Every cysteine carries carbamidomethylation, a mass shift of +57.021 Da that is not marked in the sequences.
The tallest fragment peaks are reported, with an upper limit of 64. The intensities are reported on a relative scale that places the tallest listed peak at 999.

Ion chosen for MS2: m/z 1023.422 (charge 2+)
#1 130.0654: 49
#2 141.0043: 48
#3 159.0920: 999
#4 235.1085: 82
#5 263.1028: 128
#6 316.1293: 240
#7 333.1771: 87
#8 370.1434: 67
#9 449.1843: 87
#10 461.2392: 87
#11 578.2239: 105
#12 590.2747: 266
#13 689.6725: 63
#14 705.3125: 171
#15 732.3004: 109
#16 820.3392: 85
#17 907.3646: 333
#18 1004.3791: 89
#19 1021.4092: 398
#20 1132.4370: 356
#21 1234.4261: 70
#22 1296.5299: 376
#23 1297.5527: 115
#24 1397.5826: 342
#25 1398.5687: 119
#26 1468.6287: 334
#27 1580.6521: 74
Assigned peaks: 333.1771 [y3]; 461.2392 [y4]; 590.2747 [y5]; 705.3125 [y6]; 820.3392 [y7]; 907.3646 [y8]; 1021.4092 [y9]; 1296.5299 [y11]; 1397.5826 [y12]; 1468.6287 [y13]; 263.1028 [b2]; 449.1843 [b3]; 578.2239 [b4]; 1004.3791 [y9-NH3]; 1132.4370 [y10-NH3]; 1580.6521 [y14-NH3]; 732.3004 [b6-H2O]; 235.1085 [a2]; 316.1293 [int. WE]; 159.0920 [W immonium]
Top hit: DFWEATFQNSDDEQGEK - 0.99
Modified residues: none
Chemical formula: C88H120N22O35
Monoisotopic mass: 2044.8286 Da
Share of listed intensity explained: 90%
Backbone bonds with an ion: 12 of 16
Protein: Pseudouridylate synthase RPUSD2 (LOC113501540, A0A7E5WED4)
Protein positions: 111-127
Protein's organism: Trichoplusia ni
Neutral mass: 2044.829 Da

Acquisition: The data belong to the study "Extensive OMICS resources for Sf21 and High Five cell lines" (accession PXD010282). The study's record names Spodoptera frugiperda and Trichoplusia ni. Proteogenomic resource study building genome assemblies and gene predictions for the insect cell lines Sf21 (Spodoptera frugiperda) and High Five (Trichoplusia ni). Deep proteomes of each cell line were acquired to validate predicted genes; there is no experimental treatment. Sample details: strain: High Five; material: cells; extract: tryptic peptides, high pH reversed-phase prefractionated; method: MaxQuant Andromeda peak list, HCD FTMS. Proteins were subjected to digestion with trypsin. Where isotope peaks gave a fragment's charge, it was converted to its singly charged m/z.